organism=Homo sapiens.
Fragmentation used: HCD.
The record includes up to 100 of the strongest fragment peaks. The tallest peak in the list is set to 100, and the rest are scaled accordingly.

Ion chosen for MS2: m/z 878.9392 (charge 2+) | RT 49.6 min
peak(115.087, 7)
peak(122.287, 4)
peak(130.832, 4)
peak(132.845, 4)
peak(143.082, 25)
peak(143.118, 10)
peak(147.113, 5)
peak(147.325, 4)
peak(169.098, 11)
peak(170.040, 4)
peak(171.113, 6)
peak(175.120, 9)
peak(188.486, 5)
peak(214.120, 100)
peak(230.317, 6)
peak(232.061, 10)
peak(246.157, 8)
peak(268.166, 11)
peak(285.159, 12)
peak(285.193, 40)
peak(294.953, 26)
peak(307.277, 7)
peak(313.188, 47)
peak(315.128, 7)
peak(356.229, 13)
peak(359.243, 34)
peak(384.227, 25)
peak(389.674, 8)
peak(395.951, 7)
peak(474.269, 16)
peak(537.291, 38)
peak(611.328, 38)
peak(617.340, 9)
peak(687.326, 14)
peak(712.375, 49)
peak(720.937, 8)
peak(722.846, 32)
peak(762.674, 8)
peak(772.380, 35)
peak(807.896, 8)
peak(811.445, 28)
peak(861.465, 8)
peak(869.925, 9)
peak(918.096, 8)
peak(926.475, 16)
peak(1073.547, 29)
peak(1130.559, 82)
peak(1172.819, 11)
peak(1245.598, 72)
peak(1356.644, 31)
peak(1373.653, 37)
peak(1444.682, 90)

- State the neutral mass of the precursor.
  The expression (m/z − 1.00728) × 2 evaluates to 1755.864 Da.

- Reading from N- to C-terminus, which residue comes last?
  R, that is, arginine.

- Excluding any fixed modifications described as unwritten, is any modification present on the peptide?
  Yes, this peptide has deamidation on N10.

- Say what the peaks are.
  175.120 → y1 +R
246.157 → y2 +A
359.243 → y3 +L
474.269 → y4 +D
611.328 → y5 +H
712.375 → y6 +T
811.445 → y7 +V
926.475 → y8 +N[+0.9840]
1073.547 → y9 +F
1130.559 → y10 +G
1245.598 → y11 +D
1373.653 → y12 +Q
687.326 → y12^2
1444.682 → y13 +A
722.846 → y13^2
772.380 → y14^2 +V
807.896 → y15^2 +A
143.082 → b2 +AA
214.120 → b3 +A
313.188 → b4 +V
384.227 → b5 +A
115.087 → a2
285.193 → a4
356.229 → a5
869.925 → prec-H2O^2
143.118 → int AV-CO
171.113 → int AV
315.128 → int AQD

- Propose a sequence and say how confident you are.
  AAAVAQDGFN[+0.9840]VTHDLAR (firm, 99%)

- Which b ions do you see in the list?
  b2, b3, b4 and b5.

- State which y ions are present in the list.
  y1, y2, y3, y4, y5, y6, y7, y8, y9, y10, y11, y12, y13, y14 and y15.